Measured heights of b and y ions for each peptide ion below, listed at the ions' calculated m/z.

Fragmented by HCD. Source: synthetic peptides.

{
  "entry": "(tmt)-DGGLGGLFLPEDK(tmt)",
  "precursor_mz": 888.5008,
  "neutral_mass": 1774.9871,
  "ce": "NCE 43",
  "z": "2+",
  "m_z": [345.197,376.276,402.219,459.240,491.303,572.324,574.332,620.345,629.346,659.384,686.367,716.406,717.398,799.451,830.482,946.520,977.551,1059.604,1147.656,1204.677,1400.726],
  "y": [410,1000,160,440,240,220,20,50,230,10,630,30,640,540,100,370,30,110,10,10,10],
  "ann": ["b1","y1","b2","b3","y2","b4","y8++","y3","b5","y10++","b6","y12++","y4","b7","y5","b8","y6","b9","y8","y9","b12"]
}

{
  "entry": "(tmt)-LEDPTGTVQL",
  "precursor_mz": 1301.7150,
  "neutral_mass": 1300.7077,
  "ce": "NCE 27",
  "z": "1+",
  "m_z": [343.254,472.297,587.324,684.377,715.398,785.424,830.425,842.446,943.493,1042.562,1170.620],
  "y": [50,110,1000,20,100,70,20,40,90,80,30],
  "ann": ["b1","b2","b3","b4","y7","b5","y8","b6","b7","b8","b9"]
}

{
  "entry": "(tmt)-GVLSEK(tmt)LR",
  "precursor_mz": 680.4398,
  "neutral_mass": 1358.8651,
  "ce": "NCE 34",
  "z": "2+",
  "m_z": [175.119,287.192,288.203,386.260,431.271,499.344,536.842,537.348,586.376,593.384,645.461,715.419,774.503,861.536,974.620,1072.677,1073.688],
  "y": [1000,580,100,640,30,350,240,90,180,190,360,370,80,240,390,150,210],
  "ann": ["y1","b1","y2","b2","y5++","b3","b6++","y7++","b4","b7++","y3","b5","y4","y5","y6","b6","y7"]
}

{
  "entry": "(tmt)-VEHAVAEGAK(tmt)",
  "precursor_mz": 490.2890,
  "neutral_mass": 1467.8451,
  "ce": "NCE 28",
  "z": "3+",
  "m_z": [224.160,298.174,333.692,352.711,376.276,383.226,402.245,418.745,447.313,458.281,483.266,504.334,511.777,547.296,595.340,633.377,666.377,704.414,765.446,803.482],
  "y": [20,540,1000,20,410,480,20,460,100,80,210,530,80,30,160,340,160,590,60,70],
  "ann": ["y2++","b3++","b4++","y5++","y1","b5++","y6++","b6++","y2","b2","b7++","y3","b8++","b9++","b3","y4","b4","y5","b5","y6"]
}